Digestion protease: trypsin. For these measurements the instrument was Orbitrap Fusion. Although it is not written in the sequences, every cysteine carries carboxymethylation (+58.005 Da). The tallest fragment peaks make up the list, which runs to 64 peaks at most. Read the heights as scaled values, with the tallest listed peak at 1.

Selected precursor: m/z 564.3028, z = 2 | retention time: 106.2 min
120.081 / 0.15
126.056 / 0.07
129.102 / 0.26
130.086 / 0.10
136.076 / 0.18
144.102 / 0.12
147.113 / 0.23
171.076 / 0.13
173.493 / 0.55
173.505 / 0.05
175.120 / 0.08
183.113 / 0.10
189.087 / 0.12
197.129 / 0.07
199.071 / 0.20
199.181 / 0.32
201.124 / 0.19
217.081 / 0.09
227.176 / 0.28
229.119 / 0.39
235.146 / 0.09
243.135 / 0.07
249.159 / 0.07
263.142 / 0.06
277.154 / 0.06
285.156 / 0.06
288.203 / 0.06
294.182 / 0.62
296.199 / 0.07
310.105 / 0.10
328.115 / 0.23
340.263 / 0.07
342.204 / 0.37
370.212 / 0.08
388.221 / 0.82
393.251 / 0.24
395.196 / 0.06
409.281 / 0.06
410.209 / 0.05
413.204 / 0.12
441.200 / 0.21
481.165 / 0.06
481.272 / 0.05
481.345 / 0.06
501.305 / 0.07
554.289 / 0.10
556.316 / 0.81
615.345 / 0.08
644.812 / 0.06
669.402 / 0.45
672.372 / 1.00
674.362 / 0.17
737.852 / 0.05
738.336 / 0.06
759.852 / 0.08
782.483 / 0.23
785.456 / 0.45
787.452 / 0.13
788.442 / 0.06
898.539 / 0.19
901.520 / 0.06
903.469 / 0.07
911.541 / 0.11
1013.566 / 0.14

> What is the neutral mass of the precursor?
Subtract 1.00728 from the m/z and multiply the result by 2: 1126.591 Da.

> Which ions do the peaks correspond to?
y_4 556.316, y_2 294.182, y_5 669.402, y_1-H2O 129.102, y_3 393.251, b_3-H2O 328.115, y_1 147.113, y_6 782.483, b_4-H2O 441.200, b_2-H2O 199.071, imm(Y) 136.076, imm(F) 120.081, a_2 189.087, y_7 911.541, b_5-H2O 554.289, y_1-NH3 130.086, b_2 217.081, y_2-NH3 277.154, internal YVF 410.209

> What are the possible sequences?
ESELIYVFK [firm, 99%]
Probably mixed in: LDLLGNLPGSK, charge 2, m/z 563.83; its peaks: b_2 229.119, b_3 342.204, y_4 388.221, y_5 501.305, y_6 615.345, y_7 672.372, y_8 785.456, y_9 898.539, y_10 1013.566